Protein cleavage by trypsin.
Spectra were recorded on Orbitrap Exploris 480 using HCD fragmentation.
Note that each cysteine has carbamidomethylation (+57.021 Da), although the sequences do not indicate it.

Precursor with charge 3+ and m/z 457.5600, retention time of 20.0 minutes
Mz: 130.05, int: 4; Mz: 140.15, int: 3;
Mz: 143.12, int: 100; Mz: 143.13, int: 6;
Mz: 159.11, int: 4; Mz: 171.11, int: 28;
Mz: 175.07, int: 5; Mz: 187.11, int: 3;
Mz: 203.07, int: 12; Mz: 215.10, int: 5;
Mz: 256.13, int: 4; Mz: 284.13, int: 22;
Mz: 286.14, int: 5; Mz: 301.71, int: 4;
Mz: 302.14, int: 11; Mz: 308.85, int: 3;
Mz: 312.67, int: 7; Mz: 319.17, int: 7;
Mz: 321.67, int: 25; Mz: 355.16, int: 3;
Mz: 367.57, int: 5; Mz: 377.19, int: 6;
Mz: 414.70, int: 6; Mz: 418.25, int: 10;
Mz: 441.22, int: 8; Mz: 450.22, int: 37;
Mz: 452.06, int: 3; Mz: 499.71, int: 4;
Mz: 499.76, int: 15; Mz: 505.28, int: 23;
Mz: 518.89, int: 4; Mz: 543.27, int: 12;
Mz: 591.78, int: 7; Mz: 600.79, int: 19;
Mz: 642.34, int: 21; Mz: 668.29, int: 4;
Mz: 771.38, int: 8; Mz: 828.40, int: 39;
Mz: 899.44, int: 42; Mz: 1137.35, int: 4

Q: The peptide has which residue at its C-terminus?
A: Arginine (R).

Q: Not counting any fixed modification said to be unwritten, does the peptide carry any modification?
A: None.

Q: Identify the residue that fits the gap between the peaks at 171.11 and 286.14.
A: Subtraction gives 115.03, which matches the residue mass of aspartate (D) (115.03).

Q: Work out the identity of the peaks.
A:
* 143.12 = a2
* 159.11 = int(SV-CO)
* 171.11 = b2
* 175.07 = int(DS-CO)
* 187.11 = int(SV)
* 203.07 = int(DS)
* 215.10 = int(VD)
* 284.13 = int(VDS-H2O)
* 286.14 = b3
* 302.14 = int(VDS)
* 312.67 = y6-H2O^2
* 319.17 = y3
* 321.67 = y6^2
* 355.16 = b4-H2O
* 377.19 = y7-H2O^2
* 414.70 = y8^2
* 418.25 = y4
* 441.22 = y9-H2O^2
* 450.22 = y9^2
* 499.76 = y10^2
* 505.28 = y5
* 591.78 = y12-H2O^2
* 600.79 = y12^2
* 642.34 = y6
* 771.38 = y7
* 828.40 = y8
* 899.44 = y9

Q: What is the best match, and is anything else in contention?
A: {"AVDSVAGEHSVSGR": "very high"}

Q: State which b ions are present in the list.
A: b2 and b3.

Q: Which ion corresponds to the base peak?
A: Ion a2 is the peak at m/z 143.12: the first 2 residues (AV), charge 1+, minus CO.

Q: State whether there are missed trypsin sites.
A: The peptide contains none.